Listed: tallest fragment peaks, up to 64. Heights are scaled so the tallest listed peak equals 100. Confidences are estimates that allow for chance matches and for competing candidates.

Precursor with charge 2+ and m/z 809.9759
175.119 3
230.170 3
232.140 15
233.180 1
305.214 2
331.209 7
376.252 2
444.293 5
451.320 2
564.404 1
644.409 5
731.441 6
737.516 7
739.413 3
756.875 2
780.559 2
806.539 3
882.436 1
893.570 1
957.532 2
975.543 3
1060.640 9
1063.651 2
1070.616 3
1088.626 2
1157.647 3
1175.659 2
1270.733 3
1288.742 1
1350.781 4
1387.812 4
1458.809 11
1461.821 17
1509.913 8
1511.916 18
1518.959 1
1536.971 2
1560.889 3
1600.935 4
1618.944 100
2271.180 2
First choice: (+304.21)-K(+304.21)C(+47.98)SLSLVGR [probable, 90%]
Formula: C56[13C]14H125N15[15N]4O21S
Monoisotopic mass: 1617.9369 Da
Share of listed intensity explained: 63%
Cleavages seen: 8 of 8
Protein match: Four and a half LIM domains protein 2 (FHL2, A0A9F2R1F9)
Protein positions: 253-261
Measured neutral mass: 1617.937 Da
Ion assignments:
175.119,y1
232.140,y2
331.209,y3
444.293,y4
644.409,y6
731.441,y7
882.436,y8
737.516,b1
975.543,b3
1088.626,b4
1175.659,b5
1288.742,b6
1387.812,b7
957.532,b3-H2O
1070.616,b4-H2O
1157.647,b5-H2O
1270.733,b6-H2O
1618.944,p
305.214,tag ion

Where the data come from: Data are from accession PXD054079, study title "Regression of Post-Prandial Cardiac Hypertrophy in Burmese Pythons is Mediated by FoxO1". Sample: Python bivittatus. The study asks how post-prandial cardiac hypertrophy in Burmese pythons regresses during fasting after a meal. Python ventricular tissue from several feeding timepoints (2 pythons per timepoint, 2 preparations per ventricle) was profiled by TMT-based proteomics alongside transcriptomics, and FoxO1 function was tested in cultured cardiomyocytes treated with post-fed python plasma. Recorded for this sample: material: heart ventricle tissue; mixed: pooled feeding timepoints (TMT multiplex). Proteins were cut into peptides with trypsin. Acquired on Q Exactive HF-X. Note that fragments of known charge are reported as if singly charged.